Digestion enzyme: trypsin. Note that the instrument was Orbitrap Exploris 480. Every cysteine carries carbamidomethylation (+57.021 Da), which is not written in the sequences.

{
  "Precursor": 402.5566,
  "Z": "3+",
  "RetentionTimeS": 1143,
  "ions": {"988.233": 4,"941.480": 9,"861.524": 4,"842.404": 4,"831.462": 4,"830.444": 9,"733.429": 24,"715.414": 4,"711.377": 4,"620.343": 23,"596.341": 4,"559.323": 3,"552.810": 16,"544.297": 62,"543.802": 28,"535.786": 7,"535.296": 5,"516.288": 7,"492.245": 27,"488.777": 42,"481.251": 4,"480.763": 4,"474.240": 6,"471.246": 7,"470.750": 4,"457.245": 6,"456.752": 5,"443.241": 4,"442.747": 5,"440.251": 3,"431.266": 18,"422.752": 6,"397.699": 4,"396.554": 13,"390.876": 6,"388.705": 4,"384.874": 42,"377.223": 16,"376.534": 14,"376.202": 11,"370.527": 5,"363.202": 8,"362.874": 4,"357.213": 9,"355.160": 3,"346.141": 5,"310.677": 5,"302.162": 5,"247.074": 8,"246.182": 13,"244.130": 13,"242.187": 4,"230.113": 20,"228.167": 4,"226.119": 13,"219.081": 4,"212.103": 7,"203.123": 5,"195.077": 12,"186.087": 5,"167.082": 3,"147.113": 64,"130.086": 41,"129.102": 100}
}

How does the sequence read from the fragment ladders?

The precursor has m/z 402.5566 and charge 3+, which gives a neutral mass of 1204.648 Da.

From the C-terminus, the y series, with water plus one proton (19.018) as its origin:
y1 147.113: +128.095 = K
y2 246.182: +99.069 = V
y3 377.223: +131.041 = M
y4 492.245: +115.022 = D
y5 620.343: +128.098 = K
y6 733.429: +113.086 = L/I
y7 861.524: +128.095 = K
Last y ion to MH+: 344.13 = an unassigned stretch

These singly charged ions give only part of the sequence: (344.13 Da)KLKDMVK. Read L as L or I.

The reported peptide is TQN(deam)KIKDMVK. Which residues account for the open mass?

TQN(deam) accounts for the 344.13 gap (calc. 344.133).
The whole peptide comes to 1204.649 Da, against 1204.648 measured.

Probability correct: 99%
Peak annotations: y1 = 147.113, y2 = 246.182, y3 = 377.223, y4 = 492.245, y5 = 620.343, y5^2+ = 310.677, y6 = 733.429, y7 = 861.524, y7^2+ = 431.266, y8^2+ = 488.777, y9^2+ = 552.810, b2 = 230.113, y1-H2O = 129.102, y1-NH3 = 130.086, y4-H2O = 474.240, y5-NH3^2+ = 302.162, y6-H2O = 715.414, y7-NH3^2+ = 422.752, y9-H2O^2+ = 543.802, y9-NH3^2+ = 544.297, b2-H2O = 212.103, precursor-H2O^3+ = 396.554, internal-DM-CO = 219.081, internal-KI = 242.187, internal-N(deam)K = 244.130, internal-DM = 247.074, internal-DMV = 346.141, internal-N(deam)KI = 357.213